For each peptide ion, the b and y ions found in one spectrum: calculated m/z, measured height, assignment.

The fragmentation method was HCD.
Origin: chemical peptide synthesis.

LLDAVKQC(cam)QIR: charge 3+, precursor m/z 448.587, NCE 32
• 175.119(15) "y1+"
• 227.175(14) "b2+"
• 288.203(5) "y2+"
• 342.202(4) "b3+"
• 352.679(1) "y5++"
• 413.239(1) "b4+"
• 416.262(8) "y3+"
• 416.727(59) "y6++"
• 466.261(26) "y7++"
• 501.779(30) "y8++"
• 559.293(85) "y9++"
• 576.292(42) "y4+"
• 615.835(31) "y10++"
• 704.351(100) "y5+"
• 832.446(76) "y6+"
• 931.514(11) "y7+"
• 1002.551(4) "y8+"
• 1117.578(2) "y9+"

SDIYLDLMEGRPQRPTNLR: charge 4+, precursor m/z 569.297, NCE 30
• 175.119(3) "y1+"
• 203.066(9) "b2+"
• 316.150(7) "b3+"
• 398.899(3) "y10+++"
• 441.913(1) "y11+++"
• 479.214(1) "b4+"
• 485.593(2) "y12+++"
• 491.283(2) "y8++"
• 523.288(17) "y13+++"
• 561.630(25) "y14+++"
• 597.844(2) "y10++"
• 599.325(56) "y15+++"
• 653.679(100) "y16+++"
• 691.374(27) "y17+++"
• 727.886(1) "y12++"
• 729.716(4) "y18+++"
• 841.941(2) "y14++"
• 898.483(1) "y15++"

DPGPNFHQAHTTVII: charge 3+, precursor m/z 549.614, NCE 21
• 132.102(41) "y1+"
• 213.087(2) "b2+"
• 245.186(16) "y2+"
• 270.108(1) "b3+"
• 601.771(1) "b11++"
• 652.294(15) "b12++"
• 689.367(3) "y12++"
• 701.829(100) "b13++"
• 717.878(7) "y13++"
• 758.371(91) "b14++"

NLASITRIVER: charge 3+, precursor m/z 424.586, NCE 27
• 175.119(4) "y1+"
• 228.134(6) "b2+"
• 299.171(2) "b3+"
• 387.235(8) "y6++"
• 403.230(1) "y3+"
• 435.264(1) "b8++"
• 443.777(5) "y7++"
• 487.293(28) "y8++"
• 516.314(1) "y4+"
• 522.812(100) "y9++"
• 579.354(8) "y10++"
• 756.436(2) "b7+"
• 869.520(1) "b8+"

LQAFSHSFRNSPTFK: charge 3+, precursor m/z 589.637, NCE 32
• 147.113(12) "y1+"
• 242.150(29) "b2+"
• 294.181(6) "y2+"
• 313.187(6) "b3+"
• 492.282(3) "y4+"
• 542.283(2) "y9++"
• 610.812(15) "y10++"
• 654.328(20) "y11++"
• 727.862(26) "y12++"
• 763.381(100) "y13++"
• 827.410(13) "y14++"
• 1083.558(8) "y9+"

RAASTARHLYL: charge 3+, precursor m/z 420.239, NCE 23
• 132.102(10) "y1+"
• 295.165(15) "y2+"
• 299.183(1) "b3+"
• 357.704(4) "b7++"
• 386.215(1) "b4+"
• 408.249(1) "y3+"
• 426.233(39) "b8++"
• 480.767(1) "y8++"
• 482.775(100) "b9++"
• 487.262(1) "b5+"
• 545.308(1) "y4+"
• 558.299(1) "b6+"
• 564.307(39) "b10++"
• 701.409(1) "y5+"
• 714.401(1) "b7+"
• 772.446(1) "y6+"

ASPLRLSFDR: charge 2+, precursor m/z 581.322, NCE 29
• 159.076(10) "b2+"
• 175.119(93) "y1+"
• 494.267(30) "b9++"
• 502.288(20) "y8++"
• 524.246(3) "y4+"
• 525.314(5) "b5+"
• 545.804(4) "y9++"
• 637.330(14) "y5+"
• 872.499(3) "b8+"
• 987.526(100) "b9+"